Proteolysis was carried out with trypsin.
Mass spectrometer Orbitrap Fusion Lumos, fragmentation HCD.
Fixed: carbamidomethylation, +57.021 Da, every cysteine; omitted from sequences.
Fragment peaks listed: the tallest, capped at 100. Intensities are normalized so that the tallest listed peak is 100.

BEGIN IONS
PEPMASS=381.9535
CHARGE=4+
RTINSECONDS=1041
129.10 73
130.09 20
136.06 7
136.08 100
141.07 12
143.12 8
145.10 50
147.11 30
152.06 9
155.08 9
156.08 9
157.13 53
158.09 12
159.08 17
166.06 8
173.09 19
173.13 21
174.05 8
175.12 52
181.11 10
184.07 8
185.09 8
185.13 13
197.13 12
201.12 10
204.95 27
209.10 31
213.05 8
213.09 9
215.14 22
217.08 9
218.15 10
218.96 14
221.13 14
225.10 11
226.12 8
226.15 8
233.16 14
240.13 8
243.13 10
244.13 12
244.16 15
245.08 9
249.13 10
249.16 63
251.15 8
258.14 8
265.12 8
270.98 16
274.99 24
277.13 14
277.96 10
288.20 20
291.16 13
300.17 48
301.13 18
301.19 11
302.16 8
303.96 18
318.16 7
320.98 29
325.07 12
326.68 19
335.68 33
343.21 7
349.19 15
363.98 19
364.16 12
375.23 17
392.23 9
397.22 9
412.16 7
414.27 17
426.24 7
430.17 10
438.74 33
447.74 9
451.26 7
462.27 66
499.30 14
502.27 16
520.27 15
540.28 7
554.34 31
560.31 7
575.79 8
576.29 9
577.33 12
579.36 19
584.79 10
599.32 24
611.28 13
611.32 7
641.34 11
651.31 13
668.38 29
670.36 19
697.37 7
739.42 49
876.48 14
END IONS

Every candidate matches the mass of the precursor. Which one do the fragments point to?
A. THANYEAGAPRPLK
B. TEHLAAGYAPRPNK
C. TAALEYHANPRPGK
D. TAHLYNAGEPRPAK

C = TAALEYHANPRPGK. Number of matched b and y ions: 1 for A, 1 for B, 12 for C and 3 for D.

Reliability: 98%
Assigned peaks:
129.10  y(1)-H2O+
130.09  y(1)-NH3+
136.08  imm Y
145.10  a(2)+
147.11  y(1)+
155.08  b(2)-H2O+
173.09  b(2)+
226.12  b(3)-H2O+
244.13  b(3)+
301.19  y(3)+
412.16  int EYH-H2O
430.17  int EYH
438.74  y(8)++
520.27  y(9)++
554.34  y(5)+
575.79  y(10)-H2O++
576.29  y(10)-H2O++ isotope
584.79  y(10)++
641.34  y(11)++
668.38  y(6)+
739.42  y(7)+
876.48  y(8)+